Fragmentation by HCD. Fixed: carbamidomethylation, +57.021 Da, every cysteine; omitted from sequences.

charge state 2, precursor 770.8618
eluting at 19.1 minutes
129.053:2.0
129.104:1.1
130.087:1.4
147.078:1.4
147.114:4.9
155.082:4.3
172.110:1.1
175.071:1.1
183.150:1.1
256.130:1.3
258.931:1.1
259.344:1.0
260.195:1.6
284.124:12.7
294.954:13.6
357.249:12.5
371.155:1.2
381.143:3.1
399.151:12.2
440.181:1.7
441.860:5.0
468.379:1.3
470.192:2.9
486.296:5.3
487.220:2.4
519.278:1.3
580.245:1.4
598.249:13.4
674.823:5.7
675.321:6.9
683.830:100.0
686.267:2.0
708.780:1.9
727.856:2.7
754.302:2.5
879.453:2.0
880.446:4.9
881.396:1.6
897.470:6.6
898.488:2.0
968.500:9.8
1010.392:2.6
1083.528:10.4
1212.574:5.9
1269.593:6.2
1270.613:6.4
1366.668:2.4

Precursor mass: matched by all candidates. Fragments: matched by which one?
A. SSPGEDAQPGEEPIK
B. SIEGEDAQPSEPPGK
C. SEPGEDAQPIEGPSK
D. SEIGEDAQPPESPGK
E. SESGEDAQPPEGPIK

A; SSPGEDAQPGEEPIK.

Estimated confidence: confident, 99%
Peak identities:
mz,ion
129.104,y1-H2O
130.087,y1-NH3
147.078,a2
147.114,y1
155.082,PG internal
175.071,b2
260.195,y2
284.124,PGE internal
357.249,y3
371.155,SPGE internal
399.151,PGED internal
440.181,b5-H2O
486.296,y4
598.249,PGEDAQ internal
674.823,y13-H2O²⁺
675.321,y13-NH3²⁺
683.830,y13²⁺
754.302,b8-H2O
879.453,y8-H2O
880.446,y8-NH3
897.470,y8
968.500,y9
1083.528,y10
1212.574,y11
1269.593,y12
1366.668,y13